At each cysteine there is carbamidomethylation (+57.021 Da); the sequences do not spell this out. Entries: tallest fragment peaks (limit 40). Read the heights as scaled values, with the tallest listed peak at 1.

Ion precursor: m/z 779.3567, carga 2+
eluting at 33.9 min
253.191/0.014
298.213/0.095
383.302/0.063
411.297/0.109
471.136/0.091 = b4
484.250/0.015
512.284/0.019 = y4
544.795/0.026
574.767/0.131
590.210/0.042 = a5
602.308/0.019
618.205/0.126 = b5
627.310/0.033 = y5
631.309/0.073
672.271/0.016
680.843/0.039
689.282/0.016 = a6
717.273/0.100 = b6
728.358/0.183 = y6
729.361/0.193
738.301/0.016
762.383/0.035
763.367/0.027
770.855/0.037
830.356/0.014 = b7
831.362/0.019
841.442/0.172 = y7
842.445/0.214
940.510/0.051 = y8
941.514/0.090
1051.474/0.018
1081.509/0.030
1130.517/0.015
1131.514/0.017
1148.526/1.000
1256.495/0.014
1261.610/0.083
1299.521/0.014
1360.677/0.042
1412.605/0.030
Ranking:
1) (-17.03)-QEDDFVITDDHIK - confident
Mods: cyclisation to pyroglutamate on the N-terminus | Formula: C68H100N16O26 | Precursor error: -0.4 ppm | Share of listed intensity explained: 25% | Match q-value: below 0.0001 | Protein match: Aconitate hydratase A (acnA, P63433) | Location: 53-65 | Taxon: Staphylococcus aureus | Residues whose order the peaks leave open: Q1-D4, D10-K13

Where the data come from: The sample was taken from Staphylococcus aureus. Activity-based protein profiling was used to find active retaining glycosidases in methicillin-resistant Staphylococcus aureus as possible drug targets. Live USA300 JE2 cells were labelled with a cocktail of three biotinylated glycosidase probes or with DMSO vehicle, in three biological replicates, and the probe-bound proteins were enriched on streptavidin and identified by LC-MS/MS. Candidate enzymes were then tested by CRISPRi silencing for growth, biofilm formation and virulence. Experimental condition: strain: USA300 JE2; material: cells; medium: tryptic soy agar with 100 mM MgCl2; time: 24 h growth; extract: streptavidin enrichment of probe-labelled proteins. Digest: trypsin. Note that the data were acquired on LTQ Orbitrap with CID fragmentation.